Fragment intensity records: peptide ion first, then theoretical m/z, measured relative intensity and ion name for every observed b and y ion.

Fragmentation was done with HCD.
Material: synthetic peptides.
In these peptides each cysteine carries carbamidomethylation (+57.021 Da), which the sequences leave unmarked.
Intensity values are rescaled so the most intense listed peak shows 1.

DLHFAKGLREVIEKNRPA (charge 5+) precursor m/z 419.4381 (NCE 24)
<peak mz="187.108" i="0.19"/> <y2>
<peak mz="229.118" i="0.31"/> <b2>
<peak mz="293.177" i="0.19"/> <y5++>
<peak mz="343.209" i="0.16"/> <y3>
<peak mz="356.692" i="0.06"/> <b6++>
<peak mz="366.177" i="0.09"/> <b3>
<peak mz="414.240" i="0.16"/> <y7++>
<peak mz="422.903" i="0.16"/> <b11+++>
<peak mz="457.252" i="1.00"/> <y4>
<peak mz="460.598" i="0.16"/> <b12+++>
<peak mz="461.269" i="0.88"/> <y12+++>
<peak mz="463.775" i="0.09"/> <y8++>
<peak mz="503.612" i="0.25"/> <b13+++>
<peak mz="503.967" i="0.38"/> <y13+++>
<peak mz="513.246" i="0.06"/> <b4>
<peak mz="519.796" i="0.12"/> <b9++>
<peak mz="527.646" i="0.16"/> <y14+++>
<peak mz="528.296" i="0.12"/> <y9++>
<peak mz="546.310" i="0.09"/> <b14+++>
<peak mz="576.669" i="0.22"/> <y15+++>
<peak mz="584.283" i="0.12"/> <b5>
<peak mz="585.347" i="0.12"/> <y5>
<peak mz="633.851" i="0.22"/> <b11++>
<peak mz="690.393" i="0.16"/> <b12++>
<peak mz="691.399" i="0.09"/> <y12++>
<peak mz="754.915" i="0.12"/> <b13++>

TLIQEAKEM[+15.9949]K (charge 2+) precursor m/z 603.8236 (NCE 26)
<peak mz="147.113" i="0.05"/> <y1>
<peak mz="215.139" i="0.67"/> <b2>
<peak mz="294.148" i="0.14"/> <y2>
<peak mz="328.223" i="0.19"/> <b3>
<peak mz="423.191" i="0.05"/> <y3>
<peak mz="440.216" i="0.14"/> <y7++>
<peak mz="496.758" i="1.00"/> <y8++>
<peak mz="551.286" i="0.10"/> <y4>
<peak mz="553.300" i="0.14"/> <y9++>
<peak mz="585.324" i="0.05"/> <b5>
<peak mz="622.323" i="0.19"/> <y5>
<peak mz="751.365" i="0.33"/> <y6>
<peak mz="879.424" i="0.52"/> <y7>
<peak mz="913.499" i="0.14"/> <b8>
<peak mz="992.508" i="0.43"/> <y8>

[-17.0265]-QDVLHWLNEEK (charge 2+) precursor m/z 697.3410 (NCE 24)
<peak mz="147.113" i="0.31"/> <y1>
<peak mz="276.155" i="0.49"/> <y2>
<peak mz="326.135" i="0.09"/> <b3>
<peak mz="405.198" i="0.09"/> <y3>
<peak mz="439.219" i="0.05"/> <b4>
<peak mz="478.235" i="0.91"/> <y7++>
<peak mz="519.241" i="0.30"/> <y4>
<peak mz="534.777" i="0.34"/> <y8++>
<peak mz="559.767" i="0.03"/> <b9++>
<peak mz="576.278" i="0.90"/> <b5>
<peak mz="584.311" i="0.36"/> <y9++>
<peak mz="632.325" i="0.53"/> <y5>
<peak mz="762.357" i="0.37"/> <b6>
<peak mz="818.404" i="1.00"/> <y6>
<peak mz="875.441" i="0.29"/> <b7>
<peak mz="955.463" i="0.47"/> <y7>
<peak mz="989.484" i="0.15"/> <b8>
<peak mz="1068.547" i="0.06"/> <y8>
<peak mz="1118.526" i="0.50"/> <b9>
<peak mz="1247.569" i="0.33"/> <b10>

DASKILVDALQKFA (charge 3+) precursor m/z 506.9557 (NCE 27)
<peak mz="187.071" i="0.48"/> <b2>
<peak mz="237.123" i="0.20"/> <y2>
<peak mz="247.142" i="0.07"/> <y4++>
<peak mz="274.103" i="0.04"/> <b3>
<peak mz="303.684" i="0.36"/> <y5++>
<peak mz="339.203" i="0.13"/> <y6++>
<peak mz="364.221" i="0.05"/> <b7++>
<peak mz="365.218" i="0.44"/> <y3>
<peak mz="396.716" i="0.06"/> <y7++>
<peak mz="402.198" i="0.08"/> <b4>
<peak mz="421.735" i="0.18"/> <b8++>
<peak mz="446.250" i="0.04"/> <y8++>
<peak mz="457.253" i="0.15"/> <b9++>
<peak mz="493.277" i="0.90"/> <y4>
<peak mz="515.282" i="0.30"/> <b5>
<peak mz="606.361" i="0.61"/> <y5>
<peak mz="623.382" i="0.05"/> <y11++>
<peak mz="628.366" i="1.00"/> <b6>
<peak mz="666.898" i="0.36"/> <y12++>
<peak mz="677.398" i="0.33"/> <y6>
<peak mz="715.406" i="0.10"/> <b13++>
<peak mz="727.435" i="0.42"/> <b7>
<peak mz="792.425" i="0.62"/> <y7>
<peak mz="842.462" i="0.47"/> <b8>
<peak mz="891.493" i="0.06"/> <y8>
<peak mz="913.499" i="0.50"/> <b9>
<peak mz="1004.578" i="0.05"/> <y9>
<peak mz="1026.583" i="0.05"/> <b10>
<peak mz="1154.642" i="0.08"/> <b11>

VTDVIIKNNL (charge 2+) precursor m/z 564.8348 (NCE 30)
<peak mz="132.102" i="0.06"/> <y1>
<peak mz="201.123" i="0.72"/> <b2>
<peak mz="246.145" i="0.06"/> <y2>
<peak mz="316.150" i="1.00"/> <b3>
<peak mz="360.188" i="0.11"/> <y3>
<peak mz="415.219" i="0.42"/> <b4>
<peak mz="442.266" i="0.03"/> <b8++>
<peak mz="488.283" i="0.66"/> <y4>
<peak mz="528.303" i="0.15"/> <b5>
<peak mz="601.367" i="0.77"/> <y5>
<peak mz="714.451" i="0.77"/> <y6>
<peak mz="813.519" i="0.18"/> <y7>
<peak mz="883.525" i="0.08"/> <b8>
<peak mz="928.546" i="0.53"/> <y8>
<peak mz="997.568" i="0.04"/> <b9>
<peak mz="1029.594" i="0.14"/> <y9>

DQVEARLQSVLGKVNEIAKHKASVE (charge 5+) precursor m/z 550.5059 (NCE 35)
<peak mz="148.060" i="0.59"/> <y1>
<peak mz="244.093" i="1.00"/> <b2>
<peak mz="247.129" i="0.07"/> <y2>
<peak mz="335.680" i="0.15"/> <y6++>
<peak mz="343.161" i="0.07"/> <b3>
<peak mz="399.727" i="0.02"/> <y7++>
<peak mz="435.246" i="0.05"/> <y8++>
<peak mz="491.788" i="0.05"/> <y9++>
<peak mz="503.951" i="0.07"/> <y14+++>
<peak mz="533.293" i="0.07"/> <y5>
<peak mz="541.646" i="0.17"/> <y15+++>
<peak mz="556.309" i="0.05"/> <y10++>
<peak mz="574.668" i="0.02"/> <y16+++>
<peak mz="603.679" i="0.07"/> <y17+++>
<peak mz="613.330" i="0.05"/> <y11++>
<peak mz="662.865" i="0.07"/> <y12++>
<peak mz="670.352" i="0.10"/> <y6>
<peak mz="726.912" i="0.02"/> <y13++>
<peak mz="755.423" i="0.22"/> <y14++>
<peak mz="759.773" i="0.39"/> <y21+++>
<peak mz="762.431" i="0.02"/> <b14++>
<peak mz="798.447" i="0.02"/> <y7>
<peak mz="802.787" i="0.32"/> <y22+++>
<peak mz="811.965" i="0.15"/> <y15++>
<peak mz="869.484" i="0.05"/> <y8>

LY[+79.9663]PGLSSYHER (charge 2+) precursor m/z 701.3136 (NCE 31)
<peak mz="175.119" i="0.15"/> <y1>
<peak mz="304.162" i="0.02"/> <y2>
<peak mz="357.121" i="0.47"/> <b2>
<peak mz="441.220" i="0.04"/> <y3>
<peak mz="446.220" i="0.04"/> <y7++>
<peak mz="474.730" i="0.05"/> <y8++>
<peak mz="511.195" i="0.02"/> <b4>
<peak mz="523.257" i="1.00"/> <y9++>
<peak mz="604.284" i="0.04"/> <y4>
<peak mz="624.279" i="0.01"/> <b5>
<peak mz="644.772" i="0.09"/> <y10++>
<peak mz="691.316" i="0.10"/> <y5>
<peak mz="778.348" i="0.25"/> <y6>
<peak mz="891.432" i="0.09"/> <y7>
<peak mz="948.453" i="0.15"/> <y8>
<peak mz="1045.506" i="0.93"/> <y9>

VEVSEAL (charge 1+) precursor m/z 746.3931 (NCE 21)
<peak mz="203.139" i="0.02"/> <y2>
<peak mz="229.118" i="0.05"/> <b2>
<peak mz="328.187" i="0.11"/> <b3>
<peak mz="332.182" i="0.03"/> <y3>
<peak mz="415.219" i="0.11"/> <b4>
<peak mz="419.214" i="0.20"/> <y4>
<peak mz="518.282" i="0.22"/> <y5>
<peak mz="544.261" i="0.51"/> <b5>
<peak mz="615.298" i="1.00"/> <b6>

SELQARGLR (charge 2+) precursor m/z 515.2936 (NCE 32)
<peak mz="175.119" i="0.49"/> <y1>
<peak mz="217.082" i="0.62"/> <b2>
<peak mz="251.166" i="0.02"/> <y4++>
<peak mz="286.685" i="0.03"/> <y5++>
<peak mz="288.203" i="0.02"/> <y2>
<peak mz="330.166" i="0.11"/> <b3>
<peak mz="345.224" i="0.17"/> <y3>
<peak mz="350.714" i="0.05"/> <y6++>
<peak mz="407.256" i="1.00"/> <y7++>
<peak mz="458.225" i="0.03"/> <b4>
<peak mz="471.778" i="0.05"/> <y8++>
<peak mz="501.326" i="0.01"/> <y4>
<peak mz="529.262" i="0.02"/> <b5>
<peak mz="572.363" i="0.04"/> <y5>
<peak mz="685.363" i="0.06"/> <b6>
<peak mz="700.421" i="0.03"/> <y6>
<peak mz="742.384" i="0.04"/> <b7>
<peak mz="813.505" i="0.02"/> <y7>
<peak mz="855.468" i="0.15"/> <b8>

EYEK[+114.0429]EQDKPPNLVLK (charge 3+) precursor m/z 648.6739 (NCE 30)
<peak mz="147.113" i="0.37"/> <y1>
<peak mz="260.197" i="0.30"/> <y2>
<peak mz="293.113" i="0.14"/> <b2>
<peak mz="359.265" i="0.05"/> <y3>
<peak mz="390.753" i="0.56"/> <y7++>
<peak mz="454.800" i="0.15"/> <y8++>
<peak mz="512.313" i="0.07"/> <y9++>
<peak mz="576.343" i="0.06"/> <y10++>
<peak mz="640.864" i="0.28"/> <y11++>
<peak mz="683.445" i="0.27"/> <y6>
<peak mz="761.933" i="0.34"/> <y12++>
<peak mz="780.498" i="1.00"/> <y7>
<peak mz="793.336" i="0.05"/> <b5>
<peak mz="826.454" i="0.37"/> <y13++>
<peak mz="907.986" i="0.13"/> <y14++>
<peak mz="1023.620" i="0.05"/> <y9>